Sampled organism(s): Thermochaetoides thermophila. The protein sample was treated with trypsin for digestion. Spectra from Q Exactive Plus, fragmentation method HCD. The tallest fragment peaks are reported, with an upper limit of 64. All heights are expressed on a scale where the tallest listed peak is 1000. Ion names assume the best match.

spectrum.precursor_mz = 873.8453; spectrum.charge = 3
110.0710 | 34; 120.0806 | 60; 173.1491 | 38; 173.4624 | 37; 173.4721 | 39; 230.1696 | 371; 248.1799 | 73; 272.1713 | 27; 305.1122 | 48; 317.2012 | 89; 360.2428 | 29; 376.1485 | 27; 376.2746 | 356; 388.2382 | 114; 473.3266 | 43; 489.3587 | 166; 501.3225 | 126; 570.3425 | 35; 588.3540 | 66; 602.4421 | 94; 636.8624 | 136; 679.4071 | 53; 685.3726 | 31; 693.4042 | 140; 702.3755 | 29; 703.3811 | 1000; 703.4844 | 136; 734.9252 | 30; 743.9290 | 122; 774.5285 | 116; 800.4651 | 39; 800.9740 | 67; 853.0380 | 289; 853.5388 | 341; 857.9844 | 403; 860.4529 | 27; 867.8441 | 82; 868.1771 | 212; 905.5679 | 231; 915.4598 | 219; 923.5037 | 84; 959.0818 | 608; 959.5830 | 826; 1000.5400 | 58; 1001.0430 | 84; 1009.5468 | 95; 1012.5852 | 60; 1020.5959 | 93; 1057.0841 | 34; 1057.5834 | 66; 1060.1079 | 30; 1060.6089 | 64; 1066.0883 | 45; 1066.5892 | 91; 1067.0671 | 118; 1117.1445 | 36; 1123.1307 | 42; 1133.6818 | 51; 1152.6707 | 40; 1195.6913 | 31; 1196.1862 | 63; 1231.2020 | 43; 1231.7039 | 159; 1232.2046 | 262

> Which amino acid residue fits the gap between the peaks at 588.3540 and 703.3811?
The spacing comes out at 115.0271. That corresponds to aspartate (D), residue mass 115.0269.

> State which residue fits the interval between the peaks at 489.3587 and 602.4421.
That is a gap of 113.0834, so it matches leucine or isoleucine (L/I) (residue mass 113.0841).

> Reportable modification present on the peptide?
Yes, list a TMT 6/10/11-plex tag on the N-terminus, a TMT 6/10/11-plex tag on K8 and a TMT 6/10/11-plex tag on K18.

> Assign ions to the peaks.
y1 +K[TMT6plex] (376.2746), y2 +I (489.3587), y3 +L (602.4421), y4 +T (703.4844), y5 +A (774.5285), y6 +M (905.5679), y7 +D (1020.5959), y8 +L (1133.6818), y11++ +K[TMT6plex]IT (853.0380), y13++ +PD (959.0818), y15++ +SD (1060.1079), b1 +[TMT6plex]-S (317.2012), b2 +A (388.2382), b3 +L (501.3225), b4 +S (588.3540), b5 +D (703.3811), b7 +PD (915.4598), b8++ +K[TMT6plex] (636.8624), b9++ +I (693.4042), b10++ +T (743.9290), b11++ +L (800.4651), b12++ +D (857.9844), b13++ +M (923.5037), b15++ +AT (1009.5468), b16++ +L (1066.0883), b4-H2O (570.3425), b5-H2O (685.3726), b10-H2O++ (734.9252), b15-H2O++ (1000.5400), b16-H2O++ (1057.0841), b16-NH3++ (1057.5834), a2 (360.2428), a3 (473.3266), precursor-H2O+++ (867.8441), precursor-NH3+++ (868.1771), whole tag (230.1696), b11++ 13C (800.9740), y11++ 13C (853.5388), y13++ 13C (959.5830), b15-H2O++ 13C (1001.0430), y15++ 13C (1060.6089), b16++ 13C (1066.5892)

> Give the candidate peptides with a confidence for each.
[TMT6plex]-SALSDPDK[TMT6plex]ITLDMATLIK[TMT6plex]
Certainty: secure
Lower-ranked matches: none

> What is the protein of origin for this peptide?
V-type proton ATPase catalytic subunit A (CTHT_0027860, G0S792, Chaetomium thermophilum), residues 697 to 714.

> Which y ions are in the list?
y1, y2, y3, y4, y5, y6, y7, y8, y11, y13 and y15.